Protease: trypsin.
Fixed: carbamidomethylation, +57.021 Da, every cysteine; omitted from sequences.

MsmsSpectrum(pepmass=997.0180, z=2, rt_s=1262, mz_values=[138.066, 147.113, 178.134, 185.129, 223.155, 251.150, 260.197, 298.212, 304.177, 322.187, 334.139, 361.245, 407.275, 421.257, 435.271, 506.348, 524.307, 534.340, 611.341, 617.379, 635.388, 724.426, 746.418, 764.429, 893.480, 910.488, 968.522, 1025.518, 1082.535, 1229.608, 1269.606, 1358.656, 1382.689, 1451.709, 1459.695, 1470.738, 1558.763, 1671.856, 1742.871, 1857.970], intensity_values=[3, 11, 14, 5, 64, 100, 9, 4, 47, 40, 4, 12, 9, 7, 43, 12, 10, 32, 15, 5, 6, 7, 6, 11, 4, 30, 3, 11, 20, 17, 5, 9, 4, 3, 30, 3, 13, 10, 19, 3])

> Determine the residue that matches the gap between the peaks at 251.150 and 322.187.
Subtraction gives 71.037, which matches the residue mass of alanine (A) (71.037).

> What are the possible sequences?
HLALVTEFGN(deam)GELSYTLK - 99%

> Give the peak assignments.
147.113 [y1] | 185.129 [internal-LA] | 223.155 [a2] | 251.150 [b2] | 260.197 [y2] | 298.212 [internal-LAL] | 304.177 [b3-H2O] | 322.187 [b3] | 334.139 [internal-EFG] | 361.245 [y3] | 407.275 [a4] | 435.271 [b4] | 506.348 [a5] | 524.307 [y4] | 534.340 [b5] | 611.341 [y5] | 617.379 [b6-H2O] | 635.388 [b6] | 724.426 [y6] | 746.418 [b7-H2O] | 764.429 [b7] | 893.480 [b8-H2O] | 910.488 [y8] | 968.522 [b9] | 1025.518 [y9] | 1082.535 [y10] | 1229.608 [y11] | 1269.606 [b12] | 1358.656 [y12] | 1382.689 [b13] | 1451.709 [b14-H2O] | 1459.695 [y13] | 1558.763 [y14] | 1671.856 [y15] | 1742.871 [y16]

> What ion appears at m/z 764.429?
The ion observed at m/z 764.429 is b7. It represents the first 7 residues (HLALVTE), charge 1+.

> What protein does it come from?
Cytotoxin associated protein A (cagA, Q14U67, Helicobacter pylori), residues 455 to 472.